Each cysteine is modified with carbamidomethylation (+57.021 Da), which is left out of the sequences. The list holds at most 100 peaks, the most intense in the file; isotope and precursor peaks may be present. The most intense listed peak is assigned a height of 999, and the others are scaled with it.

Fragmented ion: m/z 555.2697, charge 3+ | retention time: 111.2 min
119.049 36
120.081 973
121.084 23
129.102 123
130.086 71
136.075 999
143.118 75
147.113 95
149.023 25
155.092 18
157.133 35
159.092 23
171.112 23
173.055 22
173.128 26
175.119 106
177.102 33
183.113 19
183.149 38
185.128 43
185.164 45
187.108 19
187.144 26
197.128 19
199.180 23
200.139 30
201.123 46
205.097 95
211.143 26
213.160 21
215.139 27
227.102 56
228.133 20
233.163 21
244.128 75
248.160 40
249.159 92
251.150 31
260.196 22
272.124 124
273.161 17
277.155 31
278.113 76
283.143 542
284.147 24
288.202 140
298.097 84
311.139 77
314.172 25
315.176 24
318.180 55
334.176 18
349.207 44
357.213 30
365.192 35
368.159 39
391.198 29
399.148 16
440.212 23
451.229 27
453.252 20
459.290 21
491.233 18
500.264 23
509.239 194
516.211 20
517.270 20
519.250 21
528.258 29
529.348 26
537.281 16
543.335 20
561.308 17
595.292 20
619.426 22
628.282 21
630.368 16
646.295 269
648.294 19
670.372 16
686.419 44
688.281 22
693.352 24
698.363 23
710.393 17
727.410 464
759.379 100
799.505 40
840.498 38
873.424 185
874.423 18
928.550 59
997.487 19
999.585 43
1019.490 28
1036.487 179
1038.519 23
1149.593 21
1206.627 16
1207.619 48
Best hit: FYFGLYNIHCTTK
Est. probability: 0.99
Other candidates: none
PTMs: only the fixed ones
Chemical formula: C79H110N18O20S
Calculated mass: 1662.7864 Da
Matched intensity: 66%
Bonds covered: 9 of 12
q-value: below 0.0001
Protein: Voltage-dependent anion-selective channel protein 1 (G4VN15)
Observed mass: 1662.787 Da
Order not fixed by the main ion series: F1-Y2, F3-L5
Peaks accounted for: imm. F at 120.081 | imm. F isotope at 121.084 | y1-H2O at 129.102 | y1-NH3 at 130.086 | imm. Y at 136.075 | internal GL-CO at 143.118 | y1 at 147.113 | internal GL at 171.112 | internal FG-CO at 177.102 | internal NI-CO at 200.139 | internal FG at 205.097 | internal NI at 228.133 | y2 at 248.160 | internal LY-CO at 249.159 | internal IH at 251.150 | internal LY at 277.155 | internal YN at 278.113 | a2 at 283.143 | a2 isotope at 284.147 | internal HC at 298.097 | b2 at 311.139 | internal FGL at 318.180 | internal GLY at 334.176 | y3 at 349.207 | internal NIH at 365.192 | internal YFG at 368.159 | internal LYN at 391.198 | y4 at 509.239 | internal YNIH at 528.258 | y10-NH3++ at 595.292 | y5-H2O at 628.282 | y5 at 646.295 | y6 at 759.379 | y7 at 873.424 | y7 isotope at 874.423 | y8 at 1036.487

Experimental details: The sample derives from Schistosoma mansoni. The digesting enzyme was trypsin.